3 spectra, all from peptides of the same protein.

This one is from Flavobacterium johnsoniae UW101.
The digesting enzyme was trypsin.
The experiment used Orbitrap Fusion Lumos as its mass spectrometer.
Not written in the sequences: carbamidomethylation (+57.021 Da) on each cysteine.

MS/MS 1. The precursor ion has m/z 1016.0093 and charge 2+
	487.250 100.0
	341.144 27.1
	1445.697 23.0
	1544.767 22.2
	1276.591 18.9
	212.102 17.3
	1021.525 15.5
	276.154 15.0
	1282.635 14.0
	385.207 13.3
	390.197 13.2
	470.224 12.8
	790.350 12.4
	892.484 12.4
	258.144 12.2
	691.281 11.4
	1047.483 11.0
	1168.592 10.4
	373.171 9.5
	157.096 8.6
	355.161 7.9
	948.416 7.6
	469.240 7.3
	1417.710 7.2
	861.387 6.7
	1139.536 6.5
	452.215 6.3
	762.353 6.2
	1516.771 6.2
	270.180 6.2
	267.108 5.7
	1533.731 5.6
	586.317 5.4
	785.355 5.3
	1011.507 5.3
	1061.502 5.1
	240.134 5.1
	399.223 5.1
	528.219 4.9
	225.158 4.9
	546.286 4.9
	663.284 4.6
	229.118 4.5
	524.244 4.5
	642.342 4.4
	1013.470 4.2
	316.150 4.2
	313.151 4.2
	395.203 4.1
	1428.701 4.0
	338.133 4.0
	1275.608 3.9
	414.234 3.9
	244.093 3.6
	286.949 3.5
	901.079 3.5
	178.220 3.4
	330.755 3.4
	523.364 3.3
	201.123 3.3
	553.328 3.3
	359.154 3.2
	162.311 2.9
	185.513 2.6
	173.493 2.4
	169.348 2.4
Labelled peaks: b2 (157.096), internal IS (201.123), internal PN (212.102), internal LD (229.118), internal NE (244.093), y2-H2O (258.144), internal HE (267.108), b3 (270.180), y2 (276.154), internal DIS (316.150), internal PNE (341.144), y3-NH3 (373.171), b4 (385.207), y3 (390.197), internal SGIH (395.203), y4-H2O (469.240), y4-NH3 (470.224), y4 (487.250), internal FNYV (524.244), internal HEFN (528.219), y5 (586.317), b7 (642.342), b9 (892.484), b10 (1021.525), y9 (1139.536), b11 (1168.592), y10 (1276.591), b12 (1282.635), a13 (1417.710), b13 (1445.697), a14 (1516.771), y13 (1533.731), b14 (1544.767)
Interpretation: GVLDISGIHEFNYVPNEK (confidence 0.99)

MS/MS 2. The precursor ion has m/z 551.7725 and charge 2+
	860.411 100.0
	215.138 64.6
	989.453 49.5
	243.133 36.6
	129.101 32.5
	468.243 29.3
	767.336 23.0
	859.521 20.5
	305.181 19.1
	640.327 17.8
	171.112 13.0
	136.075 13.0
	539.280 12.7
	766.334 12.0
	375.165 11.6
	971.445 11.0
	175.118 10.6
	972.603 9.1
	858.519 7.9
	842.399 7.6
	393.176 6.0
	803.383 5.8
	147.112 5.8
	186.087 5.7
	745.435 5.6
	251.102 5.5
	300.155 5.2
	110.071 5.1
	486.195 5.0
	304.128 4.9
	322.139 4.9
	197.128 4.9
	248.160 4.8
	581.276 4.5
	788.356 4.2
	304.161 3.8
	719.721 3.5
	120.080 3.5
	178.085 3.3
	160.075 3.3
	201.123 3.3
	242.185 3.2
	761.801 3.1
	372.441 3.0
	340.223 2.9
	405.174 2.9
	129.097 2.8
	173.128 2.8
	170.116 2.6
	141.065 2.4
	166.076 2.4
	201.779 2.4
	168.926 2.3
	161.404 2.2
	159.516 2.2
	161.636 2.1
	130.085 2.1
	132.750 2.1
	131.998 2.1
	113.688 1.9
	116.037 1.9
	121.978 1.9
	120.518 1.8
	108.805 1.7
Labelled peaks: y1-H2O (129.101), y1-NH3 (130.085), immonium Y (136.075), y1 (147.112), a2 (215.138), b2 (243.133), y2 (248.160), b3 (300.155), internal GYT-H2O (304.128), y3 (305.181), internal GYT (322.139), internal GYTA (393.176), y4 (468.243), y5 (539.280), y6 (640.327), y7 (803.383), y8-H2O (842.399), y8 (860.411), y9-H2O (971.445), y9 (989.453)
Interpretation: IEGYTAYGTK (confidence 0.99)

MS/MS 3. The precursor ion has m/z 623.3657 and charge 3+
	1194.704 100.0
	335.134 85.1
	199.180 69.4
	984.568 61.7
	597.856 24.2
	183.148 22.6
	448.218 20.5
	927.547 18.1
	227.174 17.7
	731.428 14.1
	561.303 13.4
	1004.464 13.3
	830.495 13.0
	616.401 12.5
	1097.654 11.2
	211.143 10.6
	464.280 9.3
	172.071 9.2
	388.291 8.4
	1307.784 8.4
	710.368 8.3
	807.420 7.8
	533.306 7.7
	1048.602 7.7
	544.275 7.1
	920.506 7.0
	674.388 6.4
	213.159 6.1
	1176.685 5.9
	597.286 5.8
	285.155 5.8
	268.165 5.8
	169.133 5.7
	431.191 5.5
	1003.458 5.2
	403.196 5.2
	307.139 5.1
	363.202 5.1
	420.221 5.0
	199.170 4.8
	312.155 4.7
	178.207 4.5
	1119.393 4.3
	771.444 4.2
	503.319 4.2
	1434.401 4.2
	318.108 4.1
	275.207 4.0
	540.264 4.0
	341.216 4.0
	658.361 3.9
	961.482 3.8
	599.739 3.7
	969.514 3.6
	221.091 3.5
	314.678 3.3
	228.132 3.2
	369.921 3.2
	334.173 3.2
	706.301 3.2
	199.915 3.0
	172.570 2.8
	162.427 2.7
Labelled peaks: internal NG (172.071), internal IP-CO (183.148), a2 (199.180), internal IP (211.143), internal GY (221.091), b2 (227.174), internal IN (228.132), internal PIG (268.165), y2 (275.207), internal ING (285.155), internal PVD (312.155), internal GYI (334.173), internal NGY (335.134), b3 (341.216), y3 (388.291), internal INGY (448.218), y8++ (464.280), y4 (503.319), a5 (533.306), internal PVDLD (540.264), b5-NH3 (544.275), b5 (561.303), y11++ (597.856), y5 (616.401), b6 (674.388), y6 (731.428), b7 (771.444), y7 (830.495), y8 (927.547), y9 (984.568), y10 (1097.654), y11-H2O (1176.685), y11 (1194.704), y12 (1307.784)
Interpretation: IINGYIPIGPVDLDLKK (confidence 0.99)

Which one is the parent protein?
Carboxypeptidase-like regulatory domain-containing protein (Fjoh_0576, A5FMF7).

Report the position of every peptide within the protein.
GVLDISGIHEFNYVPNEK (306-323), IINGYIPIGPVDLDLKK (449-465), IEGYTAYGTK (493-502).

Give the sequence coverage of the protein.
45 of 831 amino acid residues (5%).